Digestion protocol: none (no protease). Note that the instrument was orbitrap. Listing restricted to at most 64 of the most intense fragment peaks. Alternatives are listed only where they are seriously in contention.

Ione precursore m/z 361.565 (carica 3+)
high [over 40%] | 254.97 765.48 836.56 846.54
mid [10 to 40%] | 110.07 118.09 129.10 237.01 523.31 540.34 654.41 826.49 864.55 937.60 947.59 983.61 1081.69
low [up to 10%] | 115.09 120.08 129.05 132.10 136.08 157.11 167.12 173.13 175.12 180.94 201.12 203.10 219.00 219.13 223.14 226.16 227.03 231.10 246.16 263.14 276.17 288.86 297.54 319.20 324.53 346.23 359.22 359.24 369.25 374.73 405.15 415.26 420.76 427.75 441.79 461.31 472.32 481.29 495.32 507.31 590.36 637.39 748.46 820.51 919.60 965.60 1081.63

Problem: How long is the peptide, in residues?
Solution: Peptide length = 9 residues.

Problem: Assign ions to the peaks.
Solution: y1 at 118.09 | y2 at 219.13 | b2++ at 157.11 | b4 at 540.34 | b5 at 637.39 | b5++ at 319.20 | b6 at 765.48 | b7 at 864.55 | b8 at 965.60 | y2-H2O at 201.12 | b4-NH3 at 523.31 | b6-NH3 at 748.46 | b6-NH3++ at 374.73 | b7-H2O at 846.54 | b8-H2O at 947.59 | a7 at 836.56 | a8 at 937.60 | internal RVQP at 481.29

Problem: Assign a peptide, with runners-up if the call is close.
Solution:
- RRVQPKVTV (prob. 99%)

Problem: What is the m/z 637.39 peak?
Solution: You are looking at b5 at m/z 637.39, which corresponds to the first 5 residues (RRVQP), charge 1+.